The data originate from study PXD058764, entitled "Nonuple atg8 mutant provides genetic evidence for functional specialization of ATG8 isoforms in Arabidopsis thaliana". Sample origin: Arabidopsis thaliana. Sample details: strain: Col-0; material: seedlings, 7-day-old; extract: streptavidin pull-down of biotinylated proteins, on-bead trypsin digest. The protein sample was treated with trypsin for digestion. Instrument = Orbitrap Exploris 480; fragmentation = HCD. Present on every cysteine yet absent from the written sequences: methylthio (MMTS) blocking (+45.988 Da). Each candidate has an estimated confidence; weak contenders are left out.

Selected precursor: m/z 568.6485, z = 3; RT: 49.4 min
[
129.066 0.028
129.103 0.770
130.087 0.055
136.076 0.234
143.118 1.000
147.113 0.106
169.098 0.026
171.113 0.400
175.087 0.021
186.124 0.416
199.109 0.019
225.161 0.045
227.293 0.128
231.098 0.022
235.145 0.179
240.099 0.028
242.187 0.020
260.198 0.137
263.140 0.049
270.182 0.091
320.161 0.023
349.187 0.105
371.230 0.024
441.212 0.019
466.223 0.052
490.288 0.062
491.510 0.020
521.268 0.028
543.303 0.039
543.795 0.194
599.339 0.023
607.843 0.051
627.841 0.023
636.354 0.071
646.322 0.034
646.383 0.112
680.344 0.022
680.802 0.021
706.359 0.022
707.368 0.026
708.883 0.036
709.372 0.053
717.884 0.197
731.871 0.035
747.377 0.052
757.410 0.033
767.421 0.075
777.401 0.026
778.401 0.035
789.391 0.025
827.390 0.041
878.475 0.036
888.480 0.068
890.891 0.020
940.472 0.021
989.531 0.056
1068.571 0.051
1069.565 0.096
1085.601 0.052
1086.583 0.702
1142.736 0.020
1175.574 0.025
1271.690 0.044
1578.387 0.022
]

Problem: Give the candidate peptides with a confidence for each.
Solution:
#1 GIVYGKPTNQGVTQ(deam)LK (almost certain)

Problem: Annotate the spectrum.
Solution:
m/z 147.113: y1
m/z 260.198: y2
m/z 490.288: y4
m/z 646.383: y6
m/z 888.480: y8
m/z 989.531: y9
m/z 1086.583: y10
m/z 543.795: y10^2+
m/z 607.843: y11^2+
m/z 1271.690: y12
m/z 636.354: y12^2+
m/z 717.884: y13^2+
m/z 767.421: y14^2+
m/z 171.113: b2
m/z 270.182: b3
m/z 129.103: y1-H2O
m/z 130.087: y1-NH3
m/z 371.230: y3-H2O
m/z 757.410: y7-NH3
m/z 1068.571: y10-H2O
m/z 1069.565: y10-NH3
m/z 627.841: y12-NH3^2+
m/z 708.883: y13-H2O^2+
m/z 709.372: y13-NH3^2+
m/z 521.268: b10-NH3^2+
m/z 143.118: a2
m/z 242.187: a3
m/z 186.124: int GK
m/z 199.109: int PT
m/z 231.098: int TQ(deam)
m/z 235.145: int VY-CO
m/z 263.140: int VY
m/z 320.161: int VYG
m/z 349.187: int YGK
m/z 441.212: int PTNQ
m/z 136.076: Y immonium

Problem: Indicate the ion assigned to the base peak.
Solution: m/z 143.118 is assigned as a2, that is, the first 2 residues (GI), charge 1+, minus CO.